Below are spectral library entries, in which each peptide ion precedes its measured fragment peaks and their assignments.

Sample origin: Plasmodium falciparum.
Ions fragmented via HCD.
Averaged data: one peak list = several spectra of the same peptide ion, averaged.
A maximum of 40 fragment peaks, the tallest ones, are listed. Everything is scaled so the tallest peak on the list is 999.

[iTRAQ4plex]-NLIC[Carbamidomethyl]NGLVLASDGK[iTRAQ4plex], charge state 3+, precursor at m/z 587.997
102.0553 57
110.0716 120
129.1027 57
133.0434 49 imm(C(cam))
136.0761 187
145.1083 244 cleaved tag
157.1341 84 int. LA-CO
158.0928 53
175.1195 199
185.1292 67 int. LA
185.1655 109 int. LV-CO
197.1293 52
213.1607 75 int. LV
228.1827 54
233.1656 243
249.1244 56
259.1528 98 b1
291.2160 496 y1
333.0880 45
348.2378 999 y2
372.2379 302 b2
404.3015 168
405.2616 79
408.7127 161
457.3278 64 a3
463.2655 195 y3
485.3228 378 b3
550.2982 445 y4
554.3450 76
603.3249 59 y5-H2O
621.3356 409 y5
645.3546 109 b4
734.4205 221 y6
760.3885 115
816.4095 141
817.4087 450
902.4940 107
929.4942 64
930.4932 344
1029.5570 165
Estimated confidence: near certain, 99%

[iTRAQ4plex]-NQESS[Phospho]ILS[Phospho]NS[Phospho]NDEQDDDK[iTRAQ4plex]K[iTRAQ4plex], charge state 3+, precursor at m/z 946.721
135.0300 402
136.0617 446
145.1082 137 cleaved tag
148.9070 239
148.9256 249
148.9318 138
152.0565 514
259.1505 142 b1
282.2092 916 y2^2
291.2151 596 y1
312.0481 192
339.7224 300 y3^2
387.2101 161 b2
397.2356 270 y4^2
402.2462 172
419.3100 424
488.2580 146 a3
510.2660 152 y6-NH3^2
516.2527 999 b3
518.7787 167 y6^2
563.4109 855 y2
574.2932 421 y7-H2O^2
583.2998 399 y7^2
585.2734 184 b4-H2O
603.2855 251 b4
654.2963 168
672.3051 364 b5-H3PO4
678.4377 201 y3
697.8319 167 y9^2
732.3430 130 y10-H3PO4^2
767.3798 217
785.3893 318 b6-H3PO4
793.4655 141 y4
823.8756 195
837.0710 310
842.7393 899
848.7417 566
875.3976 216
880.9227 143
881.3988 342
Estimated confidence: very likely, 95%
Also possible: [iTRAQ4plex]-NQES[Phospho]SILS[Phospho]NS[Phospho]NDEQDDDK[iTRAQ4plex]K[iTRAQ4plex], long shot, 5%

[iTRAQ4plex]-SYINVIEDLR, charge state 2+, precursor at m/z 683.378
110.0708 134
129.1022 441
130.0645 128
132.0807 208
136.0757 263 imm(Y)
145.1085 233 cleaved tag
148.9045 183
148.9251 176
155.0809 169
157.0967 147
163.1191 128
175.1189 260 y1
211.1438 159
271.1758 123 y2-NH3
277.1515 153
288.2030 701 y2
291.2149 999
301.1989 167
362.2516 314
402.2456 156
404.2983 560
467.1908 111
467.3092 142
475.3361 161
506.3047 121
508.2892 117 b3
517.3821 137
551.3320 125
572.3455 118
605.3771 120
622.3331 351 b4
632.4071 107
645.3564 129 y5
661.3676 259
661.4005 136
662.3256 136
721.3987 108 b5
758.4536 886
858.4695 165 y7
859.4851 119 y7 M+1
Estimated confidence: near certain, 99%

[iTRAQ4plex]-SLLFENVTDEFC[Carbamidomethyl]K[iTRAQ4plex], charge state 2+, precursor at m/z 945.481
110.0714 384
129.1022 101
136.0758 285
145.1081 415 cleaved tag
159.0918 100
175.1188 128
183.1494 67
201.1236 77 int. VT
204.1456 129 a1
212.1030 73
226.1186 70
228.1345 68
228.1821 141
232.1409 525 b1
244.0932 68 int. EN
246.1571 108
291.2152 836 y1
317.2312 192 a2
327.2167 68 b2-H2O
345.2260 971 b2
404.2995 128
430.3153 433 a3
451.2464 553 y2
458.3103 999 b3
577.3843 145 a4
598.3148 402 y3
605.3793 247 b4
709.3562 192 y4-H2O
727.3578 414 y4
734.4230 253 b5
811.3763 65
842.3848 213 y5
848.4647 259 b6
936.9710 112 prec-NH3^2
943.4322 405 y6
947.5367 124 b7
1042.4995 133 y7
1156.5422 202 y8
1285.5833 149 y9
1432.6550 160 y10
Estimated confidence: near certain, 99%